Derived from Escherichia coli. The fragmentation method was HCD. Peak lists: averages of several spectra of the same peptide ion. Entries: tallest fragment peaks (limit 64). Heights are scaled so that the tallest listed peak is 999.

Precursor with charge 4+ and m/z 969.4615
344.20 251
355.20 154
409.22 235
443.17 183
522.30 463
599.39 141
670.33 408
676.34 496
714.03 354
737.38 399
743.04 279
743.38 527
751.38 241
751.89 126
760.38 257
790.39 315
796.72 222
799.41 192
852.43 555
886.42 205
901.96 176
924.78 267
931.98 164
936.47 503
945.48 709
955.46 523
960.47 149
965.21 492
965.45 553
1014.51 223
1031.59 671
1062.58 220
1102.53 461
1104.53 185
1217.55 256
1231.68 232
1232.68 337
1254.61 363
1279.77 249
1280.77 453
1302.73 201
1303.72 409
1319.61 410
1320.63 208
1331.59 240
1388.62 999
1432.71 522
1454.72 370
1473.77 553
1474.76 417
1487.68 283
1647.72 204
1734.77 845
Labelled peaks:
- y3, 409.22
- y4, 522.30
- b20^3, 743.38
- y6, 751.38
- b13^2, 751.89
- b21^3, 796.72
- y8, 955.46
- prec-17^4, 965.21
- prec-17^4 M+1, 965.45
- b18^2, 1014.51
- y9, 1102.53
- y30^3, 1104.53
- y10, 1217.55
- b24-18^2, 1320.63
- y11, 1331.59
- y12, 1388.62
- y13, 1487.68
- y14, 1647.72
- y15, 1734.77
Suggested sequence: YREN[Deamidated]RPGYPAIAISDVSHISC[Carbamidomethyl]VGNDFGFNDIFSR
Estimated confidence: 0.85
Close rivals: anything else (0.15)
Mods: deamidation on N4 and carbamidomethylation on C21; Theoretical neutral mass: 3873.8169 Da; Intensity explained: 39%; Backbone bonds with an ion: 14 of 33; Protein match: Phosphoheptose isomerase (gmhA, P63224); Residues: 70-103; Order not fixed by the main ion series: Y1-N4, R5-I13, S14-H18, G27-F28, N29-D30, F32-R34